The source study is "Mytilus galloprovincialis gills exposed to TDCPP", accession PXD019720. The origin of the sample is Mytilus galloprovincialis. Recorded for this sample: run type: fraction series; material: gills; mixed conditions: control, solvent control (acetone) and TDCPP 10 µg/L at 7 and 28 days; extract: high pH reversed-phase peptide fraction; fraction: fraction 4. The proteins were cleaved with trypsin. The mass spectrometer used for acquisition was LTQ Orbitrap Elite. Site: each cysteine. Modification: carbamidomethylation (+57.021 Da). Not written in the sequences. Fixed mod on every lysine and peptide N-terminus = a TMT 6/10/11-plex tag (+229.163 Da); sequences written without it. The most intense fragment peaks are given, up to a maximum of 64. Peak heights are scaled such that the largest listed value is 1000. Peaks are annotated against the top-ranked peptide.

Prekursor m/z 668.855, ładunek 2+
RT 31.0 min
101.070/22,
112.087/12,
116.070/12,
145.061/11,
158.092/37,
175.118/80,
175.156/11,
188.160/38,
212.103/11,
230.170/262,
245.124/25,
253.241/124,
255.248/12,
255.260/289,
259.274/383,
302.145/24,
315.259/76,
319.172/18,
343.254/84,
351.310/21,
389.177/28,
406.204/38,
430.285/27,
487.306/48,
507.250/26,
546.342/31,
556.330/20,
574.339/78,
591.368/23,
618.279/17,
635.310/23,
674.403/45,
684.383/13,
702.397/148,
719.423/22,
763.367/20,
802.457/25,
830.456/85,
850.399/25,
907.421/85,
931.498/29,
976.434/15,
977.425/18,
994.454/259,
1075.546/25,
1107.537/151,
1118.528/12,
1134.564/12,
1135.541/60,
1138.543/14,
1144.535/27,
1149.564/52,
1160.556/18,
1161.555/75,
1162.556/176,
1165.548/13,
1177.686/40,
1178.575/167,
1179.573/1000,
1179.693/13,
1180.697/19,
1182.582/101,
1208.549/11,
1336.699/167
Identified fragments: y1+ at 175.118; y3+ at 319.172; y4+ at 406.204; y5+ at 507.250; y6+ at 635.310; y7+ at 763.367; y8+ at 850.399; y9+ at 907.421; y10+ at 994.454; b1+ at 343.254; b2+ at 430.285; b3+ at 487.306; b4+ at 574.339; b5+ at 702.397; b6+ at 830.456; b7+ at 931.498; b9+ at 1075.546; y1-NH3+ at 158.092; y2-NH3+ at 245.124; y3-NH3+ at 302.145; y4-NH3+ at 389.177; y6-NH3+ at 618.279; y10-H2O+ at 976.434; y10-NH3+ at 977.425; b4-H2O+ at 556.330; b5-H2O+ at 684.383; a1+ at 315.259; a4+ at 546.342; a5+ at 674.403; a6+ at 802.457; parent+ at 1336.699; Q immonium at 101.070; R-NH3 immonium at 112.087; whole tag at 230.170
Sequence: LSGSQQTSGSR (very strong)
Molecular formula: C50[13C]4H94N17[15N]O21 | Theoretical neutral mass: 1335.6945 Da | Backbone bonds with an ion: 10 of 10 | Taxon: Mytilus galloprovincialis